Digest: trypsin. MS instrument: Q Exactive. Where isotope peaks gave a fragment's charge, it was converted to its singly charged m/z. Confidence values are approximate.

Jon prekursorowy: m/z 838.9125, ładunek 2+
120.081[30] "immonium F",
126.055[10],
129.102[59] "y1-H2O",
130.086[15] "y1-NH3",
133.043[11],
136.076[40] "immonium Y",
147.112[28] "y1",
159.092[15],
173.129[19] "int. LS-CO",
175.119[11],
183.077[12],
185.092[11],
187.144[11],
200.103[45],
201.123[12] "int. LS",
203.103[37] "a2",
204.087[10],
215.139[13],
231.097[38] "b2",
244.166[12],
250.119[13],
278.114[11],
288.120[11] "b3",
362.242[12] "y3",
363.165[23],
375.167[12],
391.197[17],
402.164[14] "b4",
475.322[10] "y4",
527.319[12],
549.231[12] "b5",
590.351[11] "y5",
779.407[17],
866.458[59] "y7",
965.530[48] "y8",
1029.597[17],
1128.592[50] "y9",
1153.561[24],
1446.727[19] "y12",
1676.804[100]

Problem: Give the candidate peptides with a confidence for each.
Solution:
1. TEGNFYVFEDLSKK	0.99

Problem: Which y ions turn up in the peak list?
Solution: y1, y3, y4, y5, y7, y8, y9 and y12.

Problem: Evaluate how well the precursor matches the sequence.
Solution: A theoretical m/z of 838.9120 puts the error at +0.7 ppm.

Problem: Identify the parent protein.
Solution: 26S proteasome non-ATPase regulatory subunit 8 (NEMVEDRAFT_v1g190193, A7SIL7), residues 228 to 241.